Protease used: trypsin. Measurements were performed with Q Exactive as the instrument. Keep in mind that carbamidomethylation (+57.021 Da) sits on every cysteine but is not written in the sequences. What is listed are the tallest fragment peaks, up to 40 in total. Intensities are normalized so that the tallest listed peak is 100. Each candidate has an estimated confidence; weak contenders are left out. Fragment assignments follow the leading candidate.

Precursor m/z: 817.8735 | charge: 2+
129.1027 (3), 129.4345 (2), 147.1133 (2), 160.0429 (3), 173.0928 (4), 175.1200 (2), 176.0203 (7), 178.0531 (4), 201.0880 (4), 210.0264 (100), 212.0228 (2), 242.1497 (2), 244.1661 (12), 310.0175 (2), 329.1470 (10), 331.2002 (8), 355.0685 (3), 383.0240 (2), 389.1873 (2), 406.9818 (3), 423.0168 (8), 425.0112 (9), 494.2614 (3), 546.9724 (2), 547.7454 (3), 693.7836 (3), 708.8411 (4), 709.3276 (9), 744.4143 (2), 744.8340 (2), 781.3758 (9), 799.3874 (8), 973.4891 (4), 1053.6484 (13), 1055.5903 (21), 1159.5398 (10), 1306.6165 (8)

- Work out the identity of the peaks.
  m/z 147.1133: y1
m/z 244.1661: y2
m/z 331.2002: y3
m/z 494.2614: y4
m/z 744.4143: y6
m/z 973.4891: y8
m/z 1159.5398: y10
m/z 1306.6165: y11
m/z 201.0880: b2
m/z 329.1470: b3
m/z 744.8340: b13^2
m/z 129.1027: y1-H2O
m/z 708.8411: y12-H2O^2
m/z 709.3276: y12-NH3^2
m/z 173.0928: a2

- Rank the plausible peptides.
  AEQFGENDHIYSPK (prob. 0.99)

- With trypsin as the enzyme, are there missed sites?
  It has none.